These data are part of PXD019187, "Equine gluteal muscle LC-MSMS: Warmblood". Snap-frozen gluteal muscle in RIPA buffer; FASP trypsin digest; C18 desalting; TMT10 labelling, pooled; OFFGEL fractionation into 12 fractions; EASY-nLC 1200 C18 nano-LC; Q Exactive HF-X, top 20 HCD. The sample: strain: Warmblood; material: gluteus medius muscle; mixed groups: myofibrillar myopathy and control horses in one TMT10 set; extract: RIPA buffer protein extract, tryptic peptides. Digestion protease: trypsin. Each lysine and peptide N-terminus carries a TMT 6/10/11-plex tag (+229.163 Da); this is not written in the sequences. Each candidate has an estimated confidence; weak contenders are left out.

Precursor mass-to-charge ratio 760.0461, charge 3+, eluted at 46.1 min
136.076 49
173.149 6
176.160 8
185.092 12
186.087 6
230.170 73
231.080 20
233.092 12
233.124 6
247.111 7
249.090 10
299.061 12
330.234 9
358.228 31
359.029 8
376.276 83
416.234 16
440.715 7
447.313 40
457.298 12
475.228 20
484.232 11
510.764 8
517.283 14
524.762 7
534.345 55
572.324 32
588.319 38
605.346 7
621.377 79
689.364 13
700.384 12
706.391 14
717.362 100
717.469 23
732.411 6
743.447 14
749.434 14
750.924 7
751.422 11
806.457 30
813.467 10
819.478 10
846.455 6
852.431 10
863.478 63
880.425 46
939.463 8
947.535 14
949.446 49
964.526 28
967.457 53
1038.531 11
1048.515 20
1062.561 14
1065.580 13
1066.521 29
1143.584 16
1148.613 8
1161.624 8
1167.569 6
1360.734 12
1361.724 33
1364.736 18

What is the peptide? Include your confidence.
#1 ADTAEYSVM[Oxidation]TTGGQSSAK, probability 0.99

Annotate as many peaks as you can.
imm. Y (136.076); int. GQ (186.087); cleaved tag (230.170); int. M[Oxidation]T-H2O (231.080); int. VM[Oxidation] (247.111); int. M[Oxidation]T (249.090); y1 (376.276); b2 (416.234); y2 (447.313); b3 (517.283); y3 (534.345); b4 (588.319); y4 (621.377); a5 (689.364); b5 (717.362); y5-NH3 (732.411); y5 (749.434); y6 (806.457); y7-NH3 (846.455); a6 (852.431); y7 (863.478); b6 (880.425); a7 (939.463); b7-H2O (949.446); y8 (964.526); b7 (967.457); a8 (1038.531); b8-H2O (1048.515); y9 (1065.580); b8 (1066.521); y10-CH4SO (1148.613)
Likely co-fragmented peptide: QVDQLTNDK, charge 2, m/z 759.93; its peaks: b2 (457.298); b3 (572.324); y3 (605.346); b4 (700.384); y4 (706.391); b5 (813.467); y5 (819.478); y6 (947.535); y7 (1062.561); b8 (1143.584); y8 (1161.624)